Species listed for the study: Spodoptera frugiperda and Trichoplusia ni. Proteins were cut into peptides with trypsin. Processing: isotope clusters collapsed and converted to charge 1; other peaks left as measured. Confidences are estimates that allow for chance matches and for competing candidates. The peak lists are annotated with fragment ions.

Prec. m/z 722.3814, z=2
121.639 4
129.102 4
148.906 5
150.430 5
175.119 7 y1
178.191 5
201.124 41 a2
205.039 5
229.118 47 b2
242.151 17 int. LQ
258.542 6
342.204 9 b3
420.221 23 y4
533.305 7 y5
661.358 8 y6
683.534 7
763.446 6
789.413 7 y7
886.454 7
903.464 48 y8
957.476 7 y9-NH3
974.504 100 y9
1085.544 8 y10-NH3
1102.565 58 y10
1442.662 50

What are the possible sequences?
DILQANQQLSSAR
Match confidence: confident
Alternative assignments: none

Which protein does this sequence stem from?
SFRICE_005843 (SFRICE_005843, A0A2H1W1N7, Spodoptera frugiperda), residues 734 to 746 (shared; other genes: 2).

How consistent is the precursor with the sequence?
With a calculated m/z of 722.3812, the error comes to +0.3 ppm.

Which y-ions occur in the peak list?
y1, y4, y5, y6, y7, y8, y9 and y10.